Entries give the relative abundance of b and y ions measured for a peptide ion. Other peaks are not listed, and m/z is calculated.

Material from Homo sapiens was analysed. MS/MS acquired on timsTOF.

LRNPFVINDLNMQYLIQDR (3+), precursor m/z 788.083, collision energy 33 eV
- (290.146,62) = y2
- (314.682,67) = b5 2+
- (384.235,57) = b3
- (418.204,87) = y3
- (420.758,100) = b7 2+
- (468.251,68) = y7 2+
- (477.780,58) = b8 2+
- (531.289,45) = y4
- (535.293,43) = b9 2+
- (590.793,23) = y9 2+
- (591.835,38) = b10 2+
- (628.357,17) = b5
- (644.373,63) = y5
- (647.335,43) = y10 2+
- (648.857,45) = b11 2+
- (714.377,45) = b12 2+
- (727.425,91) = b6
- (761.870,49) = y12 2+
- (778.406,48) = b13 2+
- (807.436,19) = y6
- (818.412,49) = y13 2+
- (840.509,82) = b7
- (859.938,64) = b14 2+
- (916.480,77) = b15 2+
- (935.495,32) = y7
- (941.480,67) = y15 2+
- (954.552,27) = b8
- (973.022,55) = b16 2+
- (1066.535,26) = y8
- (1069.579,42) = b9
- (1180.578,18) = y9
- (1182.663,37) = b10
- (1296.706,32) = b11
- (1408.689,23) = y11

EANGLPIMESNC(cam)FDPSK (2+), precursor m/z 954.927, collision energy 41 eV
- (331.198,67) = y3
- (372.151,38) = b4
- (485.235,100) = b5
- (695.372,70) = b7
- (867.367,55) = y7
- (954.399,60) = y8
- (955.455,22) = b9
- (1042.487,43) = b10
- (1214.482,25) = y10
- (1327.566,28) = y11
- (1424.618,25) = y12

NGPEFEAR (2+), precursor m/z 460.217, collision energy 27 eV
- (246.156,41) = y2
- (269.124,28) = b3
- (375.199,31) = y3
- (522.267,100) = y4
- (651.310,39) = y5
- (674.278,33) = b6
- (748.362,39) = y6
- (805.384,14) = y7